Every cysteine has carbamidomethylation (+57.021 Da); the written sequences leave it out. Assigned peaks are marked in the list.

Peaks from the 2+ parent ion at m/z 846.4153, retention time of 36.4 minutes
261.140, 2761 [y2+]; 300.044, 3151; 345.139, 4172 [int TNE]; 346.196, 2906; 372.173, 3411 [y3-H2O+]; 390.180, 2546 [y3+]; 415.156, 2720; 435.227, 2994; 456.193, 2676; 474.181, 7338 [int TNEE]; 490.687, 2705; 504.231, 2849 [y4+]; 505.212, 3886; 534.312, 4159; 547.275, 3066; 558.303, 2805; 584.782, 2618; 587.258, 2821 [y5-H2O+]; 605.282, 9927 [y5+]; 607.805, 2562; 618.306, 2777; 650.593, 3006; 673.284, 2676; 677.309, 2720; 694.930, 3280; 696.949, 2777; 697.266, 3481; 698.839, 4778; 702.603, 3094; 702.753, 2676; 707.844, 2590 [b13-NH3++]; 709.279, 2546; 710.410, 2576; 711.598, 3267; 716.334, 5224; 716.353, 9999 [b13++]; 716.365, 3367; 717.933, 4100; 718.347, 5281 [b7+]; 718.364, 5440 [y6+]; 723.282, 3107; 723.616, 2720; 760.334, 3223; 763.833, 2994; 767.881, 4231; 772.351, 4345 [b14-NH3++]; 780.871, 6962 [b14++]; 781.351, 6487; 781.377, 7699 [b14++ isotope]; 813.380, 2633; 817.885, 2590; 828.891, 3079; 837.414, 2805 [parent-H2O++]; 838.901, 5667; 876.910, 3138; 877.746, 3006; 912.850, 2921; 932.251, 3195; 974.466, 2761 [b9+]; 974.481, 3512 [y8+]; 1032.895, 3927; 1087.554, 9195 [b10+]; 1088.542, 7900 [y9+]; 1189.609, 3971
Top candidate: KAEFAGNQQITNEEL
Match probability: 99%
Modifications: none | Elemental formula: C72H114N20O27 | Calculated mass: 1690.8162 Da | Precursor mass error: -0.1 ppm | Intensity explained: 42% | Backbone bonds with an ion: 8 of 14 | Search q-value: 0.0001

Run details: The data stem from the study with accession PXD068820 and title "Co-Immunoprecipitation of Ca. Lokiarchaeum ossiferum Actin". Sample species: Candidatus Lokiarchaeum ossiferum. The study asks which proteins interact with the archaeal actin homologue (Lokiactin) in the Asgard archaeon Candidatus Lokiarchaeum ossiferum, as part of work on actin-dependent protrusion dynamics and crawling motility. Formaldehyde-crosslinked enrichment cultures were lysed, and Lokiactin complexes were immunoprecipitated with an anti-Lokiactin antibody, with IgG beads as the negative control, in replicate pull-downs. The proteins were cleaved with trypsin. Acquisition instrument: timsTOF HT.